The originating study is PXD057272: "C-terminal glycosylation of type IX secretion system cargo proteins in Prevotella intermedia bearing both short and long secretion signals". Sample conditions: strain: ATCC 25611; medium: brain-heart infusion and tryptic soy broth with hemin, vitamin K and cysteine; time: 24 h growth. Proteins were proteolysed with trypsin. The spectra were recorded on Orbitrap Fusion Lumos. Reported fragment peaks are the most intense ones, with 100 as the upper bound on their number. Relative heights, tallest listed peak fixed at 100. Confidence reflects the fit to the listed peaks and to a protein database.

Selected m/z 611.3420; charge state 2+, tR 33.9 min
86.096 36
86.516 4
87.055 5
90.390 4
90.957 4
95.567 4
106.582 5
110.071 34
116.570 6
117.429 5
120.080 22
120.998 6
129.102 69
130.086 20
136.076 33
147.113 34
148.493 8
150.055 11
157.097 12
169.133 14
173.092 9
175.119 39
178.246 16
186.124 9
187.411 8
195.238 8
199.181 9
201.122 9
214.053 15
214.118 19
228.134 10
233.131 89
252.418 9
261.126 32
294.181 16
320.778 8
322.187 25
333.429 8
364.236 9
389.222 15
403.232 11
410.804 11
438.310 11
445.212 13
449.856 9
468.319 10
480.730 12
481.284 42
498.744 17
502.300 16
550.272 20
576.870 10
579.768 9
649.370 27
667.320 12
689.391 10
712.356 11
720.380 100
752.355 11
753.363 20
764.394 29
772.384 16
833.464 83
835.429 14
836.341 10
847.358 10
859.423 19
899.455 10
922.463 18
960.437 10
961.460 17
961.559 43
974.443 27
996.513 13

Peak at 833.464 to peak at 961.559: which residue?
Gap 128.095: lysine (K), residue mass 128.095.

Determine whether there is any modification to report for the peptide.
Yes. The peptide carries the following: oxidation on M1.

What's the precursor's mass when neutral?
Taking the proton mass 1.00728 off the m/z and then multiplying by 2 gives 1220.669 Da.

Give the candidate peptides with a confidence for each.
M[Oxidation]IKIGINGFGR
Posterior probability: 0.99

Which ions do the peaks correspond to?
86.096 imm L/I; 87.055 imm N; 120.080 imm F; 175.119 y1; 233.131 a2; 261.126 b2; 389.222 b3; 438.310 b4-CH4SO; 481.284 y9++; 550.272 y5; 720.380 y7; 833.464 y8; 961.559 y9
Apparently also in the isolation window: ADNSADFVIDR, 2+, precursor 611.79. Ions: 403.232 y3; 502.300 y4; 649.370 y5; 764.394 y6; 835.429 y7; 922.463 y8